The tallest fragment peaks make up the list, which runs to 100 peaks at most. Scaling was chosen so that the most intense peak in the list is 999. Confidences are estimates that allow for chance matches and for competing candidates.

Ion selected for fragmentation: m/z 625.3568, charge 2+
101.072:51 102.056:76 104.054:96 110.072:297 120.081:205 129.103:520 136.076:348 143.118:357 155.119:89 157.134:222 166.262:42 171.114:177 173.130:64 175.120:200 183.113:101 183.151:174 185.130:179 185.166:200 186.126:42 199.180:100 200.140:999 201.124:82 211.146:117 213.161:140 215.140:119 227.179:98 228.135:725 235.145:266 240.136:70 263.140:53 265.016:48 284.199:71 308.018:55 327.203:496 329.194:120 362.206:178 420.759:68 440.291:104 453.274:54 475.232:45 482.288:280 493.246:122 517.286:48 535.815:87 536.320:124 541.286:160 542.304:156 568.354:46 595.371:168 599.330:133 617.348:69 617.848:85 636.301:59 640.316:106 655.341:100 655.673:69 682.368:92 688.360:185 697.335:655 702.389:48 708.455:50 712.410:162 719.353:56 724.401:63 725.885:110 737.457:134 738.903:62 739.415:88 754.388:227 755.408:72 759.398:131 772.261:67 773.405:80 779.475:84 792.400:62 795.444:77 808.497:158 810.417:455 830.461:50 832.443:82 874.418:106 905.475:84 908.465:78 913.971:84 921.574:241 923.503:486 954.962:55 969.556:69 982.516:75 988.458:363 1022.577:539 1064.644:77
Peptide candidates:
1) NIVLIGFMGTGK (high, 99%)
Theoretical neutral mass: 1248.6900 Da; Precursor error: +7.2 ppm; Matched intensity: 40%; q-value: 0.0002; Neutral mass: 1248.699 Da; Order taken from the database: N1-I2, G9-K12
Annotation: 104.05 immonium M, 120.08 immonium F, 129.10 y1-18, 186.13 y2-18, 200.14 a2, 228.14 b2, 284.20 int(LIG), 327.20 b3, 362.21 y4, 440.29 b4, 475.23 y5-18, 493.25 y5, 640.32 y6, 697.34 y7, 792.40 y8-18, 810.42 y8, 923.50 y9, 1022.58 y10

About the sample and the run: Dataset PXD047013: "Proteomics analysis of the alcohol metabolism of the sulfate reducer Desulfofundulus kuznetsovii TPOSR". Source species: Desulfofundulus sp. TPOSR. Recorded for this sample: strain: TPOSR (DSM 110707); genome: GCF_011393055.1; material: cells; treatment: lactate (20 mM) as electron donor; time: mid-exponential phase. The digesting enzyme was trypsin. Recorded with HCD fragmentation (instrument: Orbitrap Exploris 480).